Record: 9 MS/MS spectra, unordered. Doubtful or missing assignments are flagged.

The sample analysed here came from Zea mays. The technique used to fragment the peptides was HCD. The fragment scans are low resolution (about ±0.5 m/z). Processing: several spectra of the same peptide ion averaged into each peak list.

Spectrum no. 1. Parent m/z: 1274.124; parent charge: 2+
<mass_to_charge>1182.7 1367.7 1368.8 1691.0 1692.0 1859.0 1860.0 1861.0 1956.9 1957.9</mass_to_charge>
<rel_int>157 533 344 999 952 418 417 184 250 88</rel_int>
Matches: {"DYTDPPPAPLIDAAELGSWSLYR": "60%"}
Interpreted peaks: 1367.7 y12, 1691.0 y15, 1859.0 y17, 1368.8 y12 iso1, 1692.0 y15 iso1, 1860.0 y17 iso1

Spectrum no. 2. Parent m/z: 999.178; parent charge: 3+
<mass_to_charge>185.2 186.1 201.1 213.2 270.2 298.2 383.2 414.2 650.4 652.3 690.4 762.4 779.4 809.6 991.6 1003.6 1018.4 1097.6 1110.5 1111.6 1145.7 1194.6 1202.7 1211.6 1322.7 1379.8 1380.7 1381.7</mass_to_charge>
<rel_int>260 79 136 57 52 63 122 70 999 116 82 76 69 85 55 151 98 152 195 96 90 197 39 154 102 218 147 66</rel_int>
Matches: {"ALVEEGYEVVLVNSNPATIMTDPGLAHR": "90%"}
Modifications: none | Chemical formula: C131H211N35O43S | Theoretical neutral mass: 2994.5121 Da | Explained intensity: 68% | Backbone bonds with an ion: 9 of 27
Interpreted peaks: 383.2 y3, 650.4 y6, 1110.5 y10, 1211.6 y11, 1379.8 y13, 690.4 y13²⁺, 1003.6 y19²⁺, 185.2 b2, 762.4 b7, 1202.7 b11, 1194.6 y11-NH3, 1111.6 y10 iso1, 1380.7 y13 iso1

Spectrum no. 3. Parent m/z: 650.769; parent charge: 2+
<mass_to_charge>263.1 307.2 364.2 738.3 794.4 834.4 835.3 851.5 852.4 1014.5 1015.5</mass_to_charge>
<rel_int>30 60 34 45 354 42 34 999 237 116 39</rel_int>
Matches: {"DGGGYGGGGGGYGGGR": "60%"}
Interpreted peaks: 794.4 y10, 851.5 y11, 1014.5 y12, 834.4 y11-NH3, 852.4 y11 iso1, 1015.5 y12 iso1

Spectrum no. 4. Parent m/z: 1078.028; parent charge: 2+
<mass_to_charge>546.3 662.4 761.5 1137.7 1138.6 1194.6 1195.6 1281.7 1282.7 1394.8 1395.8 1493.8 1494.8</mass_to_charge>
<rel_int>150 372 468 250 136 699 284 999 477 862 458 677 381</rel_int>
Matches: {"DLYGNVVLSGGSTMFPGIGDR": "90%"}
Modifications: none | Chemical formula: C94H147N25O31S | Theoretical neutral mass: 2154.0416 Da | Explained intensity: 100% | Backbone bonds with an ion: 5 of 20
Interpreted peaks: 1137.7 y11, 1194.6 y12, 1281.7 y13, 1394.8 y14, 1493.8 y15, 662.4 b6, 546.3 b5-NH3, 761.5 y7 or b7, 1138.6 y11 iso1, 1195.6 y12 iso1, 1282.7 y13 iso1, 1395.8 y14 iso1, 1494.8 y15 iso1

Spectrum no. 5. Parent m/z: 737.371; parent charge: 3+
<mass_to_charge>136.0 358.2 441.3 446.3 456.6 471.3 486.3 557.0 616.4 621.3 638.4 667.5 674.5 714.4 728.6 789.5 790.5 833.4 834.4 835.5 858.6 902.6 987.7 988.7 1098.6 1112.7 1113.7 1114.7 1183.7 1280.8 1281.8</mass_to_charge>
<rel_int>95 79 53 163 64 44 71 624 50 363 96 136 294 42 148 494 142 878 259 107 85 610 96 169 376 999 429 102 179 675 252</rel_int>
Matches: {"DRDYADPPPAPLIDIDELGK": "90%"}
Modifications: none | Chemical formula: C98H152N24O34 | Theoretical neutral mass: 2209.0903 Da | Explained intensity: 82% | Backbone bonds with an ion: 9 of 19
Interpreted peaks: 446.3 y4, 674.5 y6, 789.5 y7, 902.6 y8, 1112.7 y10, 557.0 y10²⁺, 1183.7 y11, 1280.8 y12, 621.3 b5, 833.4 b7, 1098.6 b10, 790.5 y7 iso1, 834.4 b7 iso1, 1113.7 y10 iso1, 1281.8 y12 iso1

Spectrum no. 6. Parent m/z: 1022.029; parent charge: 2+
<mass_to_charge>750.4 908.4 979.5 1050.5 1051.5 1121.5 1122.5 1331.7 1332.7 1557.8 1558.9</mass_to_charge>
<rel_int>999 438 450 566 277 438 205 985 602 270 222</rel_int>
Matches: {"ATEPSPEPLAAASAPAPAPAAR": "90%"}
Modifications: none | Chemical formula: C89H143N25O30 | Theoretical neutral mass: 2042.0433 Da | Explained intensity: 100% | Backbone bonds with an ion: 7 of 21
Interpreted peaks: 750.4 y8, 908.4 y10, 979.5 y11, 1050.5 y12, 1121.5 y13, 1331.7 y15, 1557.8 y17, 1051.5 y12 iso1, 1122.5 y13 iso1, 1332.7 y15 iso1, 1558.9 y17 iso1

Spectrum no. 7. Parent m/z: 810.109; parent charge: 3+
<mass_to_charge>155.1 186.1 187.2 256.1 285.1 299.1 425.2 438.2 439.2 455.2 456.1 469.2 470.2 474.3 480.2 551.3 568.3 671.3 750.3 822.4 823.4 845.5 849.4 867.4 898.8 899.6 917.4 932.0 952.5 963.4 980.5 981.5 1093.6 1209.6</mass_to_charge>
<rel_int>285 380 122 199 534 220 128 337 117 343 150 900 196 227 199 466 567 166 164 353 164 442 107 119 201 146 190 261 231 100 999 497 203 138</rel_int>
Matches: {"ALANVVPGLIGGSADLASSNM[Oxidation]TLLK": "90%"}
Modifications: oxidation on M21 | Chemical formula: C105H182N28O35S | Theoretical neutral mass: 2427.3043 Da | Explained intensity: 53% | Backbone bonds with an ion: 8 of 24
Interpreted peaks: 474.3 y4, 822.4 y7, 455.2 y8²⁺, 980.5 y9, 1093.6 y10, 256.1 b3, 469.2 b5, 568.3 b6, 963.4 y9-NH3, 551.3 b6-NH3, 470.2 b5 iso1, 823.4 y7 iso1, 981.5 y9 iso1

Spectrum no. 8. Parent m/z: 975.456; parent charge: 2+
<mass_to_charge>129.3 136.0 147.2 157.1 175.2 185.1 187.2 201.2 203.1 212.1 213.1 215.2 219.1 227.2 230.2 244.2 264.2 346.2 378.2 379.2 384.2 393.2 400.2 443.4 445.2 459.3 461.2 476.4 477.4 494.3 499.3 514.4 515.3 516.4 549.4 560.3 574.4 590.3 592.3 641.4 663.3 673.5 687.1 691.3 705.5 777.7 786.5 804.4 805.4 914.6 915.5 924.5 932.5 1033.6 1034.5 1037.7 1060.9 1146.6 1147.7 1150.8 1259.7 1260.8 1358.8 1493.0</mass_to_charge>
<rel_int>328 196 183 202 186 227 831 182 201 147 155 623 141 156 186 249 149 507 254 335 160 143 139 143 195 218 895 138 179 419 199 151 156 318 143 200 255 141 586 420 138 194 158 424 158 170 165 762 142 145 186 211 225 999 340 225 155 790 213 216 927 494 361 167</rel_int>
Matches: {"DVMDMVLITQYFDTMK": "99%"}
Modifications: none | Chemical formula: C86H136N18O27S3 | Theoretical neutral mass: 1948.8984 Da | Explained intensity: 60% | Backbone bonds with an ion: 12 of 15
Interpreted peaks: 147.2 y1, 379.2 y3, 494.3 y4, 641.4 y5, 932.5 y7, 1033.6 y8, 1146.6 y9, 1259.7 y10, 1358.8 y11, 215.2 b2, 346.2 b3, 461.2 b4, 592.3 b5, 691.3 b6, 476.4 y4-H2O, 915.5 y7-NH3, 443.4 b4-H2O, 673.5 b6-H2O, 187.2 a2, 663.3 a6, 804.4 y6 or b7, 1034.5 y8 iso1, 1147.7 y9 iso1, 1260.8 y10 iso1

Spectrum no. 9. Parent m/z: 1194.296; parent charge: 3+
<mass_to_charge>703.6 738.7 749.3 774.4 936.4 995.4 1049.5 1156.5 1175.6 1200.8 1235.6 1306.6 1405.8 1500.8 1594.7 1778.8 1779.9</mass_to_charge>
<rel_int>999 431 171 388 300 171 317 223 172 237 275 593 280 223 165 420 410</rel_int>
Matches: {"AILLADMAHISGLVAAGVVPSPFDYADVVTTTTHK": "90%"}
Modifications: none | Chemical formula: C162H258N40O49S | Theoretical neutral mass: 3579.8647 Da | Explained intensity: 88% | Backbone bonds with an ion: 11 of 34
Interpreted peaks: 1235.6 y11, 749.3 y13²⁺, 1594.7 y14, 1778.8 y16, 995.4 y29³⁺, 936.4 b9, 1049.5 b10, 1306.6 b13, 1405.8 b14, 703.6 b14²⁺, 738.7 b15²⁺, 774.4 b16²⁺, 1175.6 b12-H2O, 1779.9 y16 iso1